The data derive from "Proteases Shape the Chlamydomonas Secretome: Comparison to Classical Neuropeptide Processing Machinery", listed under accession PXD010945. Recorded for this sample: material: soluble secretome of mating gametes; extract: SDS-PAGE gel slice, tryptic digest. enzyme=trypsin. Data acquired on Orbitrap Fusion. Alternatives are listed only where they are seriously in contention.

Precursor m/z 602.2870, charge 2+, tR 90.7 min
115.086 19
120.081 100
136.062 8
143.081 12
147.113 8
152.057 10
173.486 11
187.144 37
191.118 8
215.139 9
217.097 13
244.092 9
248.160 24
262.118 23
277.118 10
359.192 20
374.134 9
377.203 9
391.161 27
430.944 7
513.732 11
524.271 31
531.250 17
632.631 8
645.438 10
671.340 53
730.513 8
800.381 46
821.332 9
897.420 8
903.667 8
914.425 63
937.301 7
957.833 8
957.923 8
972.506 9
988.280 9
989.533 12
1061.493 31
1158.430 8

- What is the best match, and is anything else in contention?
  1. AAFNEFFETK, probability 0.99

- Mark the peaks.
  y1+ (147.113) | y2+ (248.160) | y3+ (377.203) | y4+ (524.271) | y5+ (671.340) | y6+ (800.381) | y7+ (914.425) | y8+ (1061.493) | y8++ (531.250) | b2+ (143.081) | y3-H2O+ (359.192) | a2+ (115.086) | int(NE) (244.092) | int(FN) (262.118) | int(EF) (277.118) | int(FNE) (391.161) | immonium F (120.081)

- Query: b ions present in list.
  b2.

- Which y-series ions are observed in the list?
  y1, y2, y3, y4, y5, y6, y7 and y8.

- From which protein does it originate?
  Alanine--tRNA ligase (CHLRE_02g143200v5, A0A2K3E3Y9), residues 229 to 238.

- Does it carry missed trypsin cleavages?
  None were missed.